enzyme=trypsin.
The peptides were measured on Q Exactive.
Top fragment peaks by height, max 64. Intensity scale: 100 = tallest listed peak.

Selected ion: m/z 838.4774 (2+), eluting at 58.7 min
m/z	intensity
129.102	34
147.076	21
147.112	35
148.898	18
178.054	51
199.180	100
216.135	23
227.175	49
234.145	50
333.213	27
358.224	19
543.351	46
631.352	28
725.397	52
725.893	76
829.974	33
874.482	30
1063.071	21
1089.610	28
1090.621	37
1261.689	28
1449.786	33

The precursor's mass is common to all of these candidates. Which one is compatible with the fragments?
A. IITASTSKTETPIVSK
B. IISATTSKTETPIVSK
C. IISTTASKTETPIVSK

IISTTASKTETPIVSK, candidate C. Count the b and y ions that match: 9 for A, 9 for B and 11 for C.

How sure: secure, 99%
Fragment annotation:
129.102,y1-18
147.112,y1
199.180,a2
216.135,y2-18
227.175,b2
234.145,y2
333.213,y3
543.351,y5
631.352,y12^2
725.397,y14^2
725.893,y14^2 isotope
829.974,prec-17^2
874.482,y8
1089.610,y10
1090.621,y10 isotope
1261.689,y12
1449.786,y14